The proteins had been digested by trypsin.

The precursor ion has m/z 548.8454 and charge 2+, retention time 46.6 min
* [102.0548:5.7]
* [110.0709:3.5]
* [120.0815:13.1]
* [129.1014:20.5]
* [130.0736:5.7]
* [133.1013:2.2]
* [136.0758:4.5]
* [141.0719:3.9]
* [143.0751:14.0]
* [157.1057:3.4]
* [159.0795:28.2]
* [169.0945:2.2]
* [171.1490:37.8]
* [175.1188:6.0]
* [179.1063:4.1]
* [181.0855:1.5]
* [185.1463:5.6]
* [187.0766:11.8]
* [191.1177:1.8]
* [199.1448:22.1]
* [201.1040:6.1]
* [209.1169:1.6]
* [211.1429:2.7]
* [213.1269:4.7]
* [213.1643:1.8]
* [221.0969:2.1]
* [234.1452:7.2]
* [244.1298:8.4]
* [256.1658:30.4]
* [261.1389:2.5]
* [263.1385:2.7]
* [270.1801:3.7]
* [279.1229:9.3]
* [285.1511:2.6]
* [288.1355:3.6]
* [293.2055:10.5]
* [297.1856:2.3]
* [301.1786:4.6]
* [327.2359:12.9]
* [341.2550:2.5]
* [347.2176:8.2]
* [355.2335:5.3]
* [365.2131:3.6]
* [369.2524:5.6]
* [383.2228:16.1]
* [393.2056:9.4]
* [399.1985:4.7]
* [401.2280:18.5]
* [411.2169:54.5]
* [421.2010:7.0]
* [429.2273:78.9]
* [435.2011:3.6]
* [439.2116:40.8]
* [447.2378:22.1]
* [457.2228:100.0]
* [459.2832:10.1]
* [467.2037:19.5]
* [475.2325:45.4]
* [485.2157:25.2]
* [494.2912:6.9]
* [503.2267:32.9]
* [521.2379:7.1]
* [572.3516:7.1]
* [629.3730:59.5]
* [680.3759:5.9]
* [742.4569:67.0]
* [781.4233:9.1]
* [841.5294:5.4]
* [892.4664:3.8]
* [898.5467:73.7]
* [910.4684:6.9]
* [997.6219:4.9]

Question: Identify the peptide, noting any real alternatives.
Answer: VVGVLGLGGIGR
Probability correct: 0.99

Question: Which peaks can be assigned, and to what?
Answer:
175.1188 y1
572.3516 y6
629.3730 y7
742.4569 y8
841.5294 y9
898.5467 y10
997.6219 y11
199.1448 b2
256.1658 b3
355.2335 b4
171.1490 a2
270.1801 internal GVL
369.2524 internal VGVL

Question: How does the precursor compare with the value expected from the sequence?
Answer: That is an error of -0.2 ppm, since the calculated m/z is 548.8455.

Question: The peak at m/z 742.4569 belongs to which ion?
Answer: Identity of m/z 742.4569: y8 - the last 8 residues (LGLGGIGR), charge 1+.